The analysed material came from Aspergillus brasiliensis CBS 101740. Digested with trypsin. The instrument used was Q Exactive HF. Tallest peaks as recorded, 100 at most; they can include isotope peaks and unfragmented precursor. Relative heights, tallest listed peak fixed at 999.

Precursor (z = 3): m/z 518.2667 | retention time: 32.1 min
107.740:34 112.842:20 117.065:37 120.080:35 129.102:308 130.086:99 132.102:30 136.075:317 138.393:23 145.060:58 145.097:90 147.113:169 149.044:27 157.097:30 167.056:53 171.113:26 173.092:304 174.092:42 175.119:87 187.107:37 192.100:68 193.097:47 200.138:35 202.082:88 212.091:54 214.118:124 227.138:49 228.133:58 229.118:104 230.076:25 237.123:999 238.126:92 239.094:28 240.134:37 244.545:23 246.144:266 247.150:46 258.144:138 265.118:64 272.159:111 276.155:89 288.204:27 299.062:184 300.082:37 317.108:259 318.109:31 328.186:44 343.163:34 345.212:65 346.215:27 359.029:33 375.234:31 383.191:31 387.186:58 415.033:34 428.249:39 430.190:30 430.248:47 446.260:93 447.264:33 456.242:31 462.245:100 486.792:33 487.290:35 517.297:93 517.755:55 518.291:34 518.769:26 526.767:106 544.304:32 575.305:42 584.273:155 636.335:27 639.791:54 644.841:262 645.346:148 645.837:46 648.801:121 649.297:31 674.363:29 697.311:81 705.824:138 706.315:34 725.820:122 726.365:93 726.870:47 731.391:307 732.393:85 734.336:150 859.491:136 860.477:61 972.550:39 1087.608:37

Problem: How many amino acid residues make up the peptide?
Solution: The peptide has 14 residues.

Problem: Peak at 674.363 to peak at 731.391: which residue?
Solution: The difference is 57.028, which corresponds to glycine (G), residue mass 57.021.

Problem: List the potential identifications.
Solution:
1. TYSNDLKGVEGIEK 0.99

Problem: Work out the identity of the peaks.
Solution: 129.10 -> y1-H2O+; 130.09 -> y1-NH3+; 136.08 -> Y immonium; 147.11 -> y1+; 157.10 -> int GV; 171.11 -> int GI; 202.08 -> int SN; 229.12 -> int DL; 230.08 -> int ND; 237.12 -> a2+; 238.13 -> a2+ isotope; 258.14 -> y2-H2O+; 265.12 -> b2+; 276.16 -> y2+; 317.11 -> int SND; 318.11 -> int SND isotope; 343.16 -> int NDL; 428.25 -> y4-H2O+; 430.19 -> int SNDL; 430.25 -> y8++; 446.26 -> y4+; 447.26 -> y4+ isotope; 486.79 -> y9++; 487.29 -> y9++ isotope; 544.30 -> y10++; 575.31 -> y5+; 636.34 -> y12-NH3++; 644.84 -> y12++; 645.35 -> y12++ isotope; 674.36 -> y6+; 726.37 -> y13++; 726.87 -> y13++ isotope; 731.39 -> y7+; 732.39 -> y7+ isotope; 859.49 -> y8+; 1087.61 -> y10+

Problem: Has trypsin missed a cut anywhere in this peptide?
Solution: 1, C-terminal to K7.

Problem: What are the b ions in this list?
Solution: b2.

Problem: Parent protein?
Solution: Nephrocystin 3-like N-terminal domain-containing protein (ASPBRDRAFT_211648, A0A1L9U3L0), residues 2009 to 2022.